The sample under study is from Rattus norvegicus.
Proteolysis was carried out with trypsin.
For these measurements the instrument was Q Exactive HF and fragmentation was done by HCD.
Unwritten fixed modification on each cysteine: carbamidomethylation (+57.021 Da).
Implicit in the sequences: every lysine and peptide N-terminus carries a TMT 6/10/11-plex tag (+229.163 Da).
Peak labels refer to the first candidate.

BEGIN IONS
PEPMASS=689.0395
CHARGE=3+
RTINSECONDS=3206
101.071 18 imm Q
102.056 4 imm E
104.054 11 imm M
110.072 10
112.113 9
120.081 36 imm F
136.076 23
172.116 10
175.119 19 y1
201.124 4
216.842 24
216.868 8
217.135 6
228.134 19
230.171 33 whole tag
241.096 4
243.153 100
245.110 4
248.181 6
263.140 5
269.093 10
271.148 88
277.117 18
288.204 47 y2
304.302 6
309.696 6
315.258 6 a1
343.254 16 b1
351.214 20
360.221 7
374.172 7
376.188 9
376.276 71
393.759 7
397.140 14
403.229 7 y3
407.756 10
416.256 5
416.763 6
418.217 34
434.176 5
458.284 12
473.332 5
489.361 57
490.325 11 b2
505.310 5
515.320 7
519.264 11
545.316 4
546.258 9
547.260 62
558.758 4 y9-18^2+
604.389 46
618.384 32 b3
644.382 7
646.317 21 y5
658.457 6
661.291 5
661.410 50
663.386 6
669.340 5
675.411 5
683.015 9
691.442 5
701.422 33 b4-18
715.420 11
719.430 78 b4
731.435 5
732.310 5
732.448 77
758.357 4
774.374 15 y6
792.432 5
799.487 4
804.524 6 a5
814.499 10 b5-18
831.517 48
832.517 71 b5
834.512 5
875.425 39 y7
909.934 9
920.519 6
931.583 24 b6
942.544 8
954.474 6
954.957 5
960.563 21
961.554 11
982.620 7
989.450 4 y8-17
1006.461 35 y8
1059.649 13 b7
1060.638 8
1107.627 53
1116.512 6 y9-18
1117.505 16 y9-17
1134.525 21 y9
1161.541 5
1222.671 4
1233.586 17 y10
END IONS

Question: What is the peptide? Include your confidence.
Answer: LFQTIVQMTQNEDLR [high]